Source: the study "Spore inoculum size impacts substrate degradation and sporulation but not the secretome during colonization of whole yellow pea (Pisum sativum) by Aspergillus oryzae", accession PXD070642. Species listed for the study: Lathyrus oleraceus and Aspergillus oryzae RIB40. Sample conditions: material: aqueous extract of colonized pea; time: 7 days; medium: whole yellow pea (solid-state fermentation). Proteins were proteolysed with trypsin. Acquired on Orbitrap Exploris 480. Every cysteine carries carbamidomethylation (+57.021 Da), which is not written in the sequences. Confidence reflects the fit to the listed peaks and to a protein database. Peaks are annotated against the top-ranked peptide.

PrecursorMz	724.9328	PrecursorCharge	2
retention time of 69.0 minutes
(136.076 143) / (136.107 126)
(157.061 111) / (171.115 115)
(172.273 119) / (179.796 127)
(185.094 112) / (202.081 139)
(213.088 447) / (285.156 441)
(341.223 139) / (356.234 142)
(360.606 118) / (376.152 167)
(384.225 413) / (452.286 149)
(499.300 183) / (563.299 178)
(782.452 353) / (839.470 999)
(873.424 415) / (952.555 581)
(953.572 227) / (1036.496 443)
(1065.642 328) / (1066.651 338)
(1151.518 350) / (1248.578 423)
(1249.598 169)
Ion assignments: y5 499.300, y8 782.452, y9 839.470, y10 952.555, y11 1065.642, b2 171.115, b3 285.156, b4 384.225, internal PS 185.094, y11 M+1 1066.651
Possible identities: {"GINVLLGPSVGPIGR": "very high, 99%"}
Formula: C65H113N19O18
Theoretical neutral mass: 1447.8511 Da
Mass error: -0.0 ppm
Bonds covered: 7 of 14
Taxon: Aspergillus oryzae
Stretches of unproven order: G1-I2, P8-V10, G11-R15